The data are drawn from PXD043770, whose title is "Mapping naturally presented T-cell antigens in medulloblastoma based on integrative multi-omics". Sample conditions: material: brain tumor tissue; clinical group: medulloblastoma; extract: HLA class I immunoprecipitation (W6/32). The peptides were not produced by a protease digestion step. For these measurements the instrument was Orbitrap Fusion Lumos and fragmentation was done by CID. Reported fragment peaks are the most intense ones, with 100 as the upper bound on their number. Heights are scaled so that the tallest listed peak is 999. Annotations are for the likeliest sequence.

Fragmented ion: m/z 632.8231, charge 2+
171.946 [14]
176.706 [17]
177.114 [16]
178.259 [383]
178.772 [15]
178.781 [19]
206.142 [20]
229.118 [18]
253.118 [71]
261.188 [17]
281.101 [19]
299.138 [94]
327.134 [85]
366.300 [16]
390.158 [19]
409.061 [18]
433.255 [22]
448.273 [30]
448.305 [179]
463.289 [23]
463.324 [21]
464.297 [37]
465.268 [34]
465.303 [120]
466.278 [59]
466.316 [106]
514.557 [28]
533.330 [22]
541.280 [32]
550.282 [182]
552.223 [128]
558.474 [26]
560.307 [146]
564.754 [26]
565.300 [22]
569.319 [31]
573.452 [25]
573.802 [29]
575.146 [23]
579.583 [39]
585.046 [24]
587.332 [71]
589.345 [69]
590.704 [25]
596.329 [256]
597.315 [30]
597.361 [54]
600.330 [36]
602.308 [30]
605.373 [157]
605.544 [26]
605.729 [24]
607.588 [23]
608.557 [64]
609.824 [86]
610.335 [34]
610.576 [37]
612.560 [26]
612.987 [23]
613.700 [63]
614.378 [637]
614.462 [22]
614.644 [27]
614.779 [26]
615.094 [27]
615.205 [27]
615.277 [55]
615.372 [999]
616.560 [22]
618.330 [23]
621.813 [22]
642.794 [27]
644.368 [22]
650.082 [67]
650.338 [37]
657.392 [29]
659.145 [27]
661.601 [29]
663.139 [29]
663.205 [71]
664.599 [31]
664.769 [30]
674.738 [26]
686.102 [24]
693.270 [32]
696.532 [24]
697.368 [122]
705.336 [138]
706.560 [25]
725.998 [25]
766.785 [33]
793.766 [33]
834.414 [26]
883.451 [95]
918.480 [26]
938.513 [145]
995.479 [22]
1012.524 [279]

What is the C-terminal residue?
Phenylalanine (F).

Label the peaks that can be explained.
m/z 253.12: y2
m/z 560.31: y5
m/z 697.37: y6
m/z 938.51: y8
m/z 327.13: b2
m/z 705.34: b5
m/z 1012.52: b8
m/z 550.28: b9++
m/z 541.28: b9-H2O++
m/z 299.14: a2

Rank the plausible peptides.
YYLQHPPISF 99%

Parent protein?
Active breakpoint cluster region-related protein (ABR, Q12979), residues 836 to 845.

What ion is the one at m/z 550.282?
The peak at m/z 550.282 is b9++: the first 9 residues (YYLQHPPIS), charge 2+.

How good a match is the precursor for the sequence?
The calculated m/z equals 632.8217; accordingly, the error equals +2.2 ppm.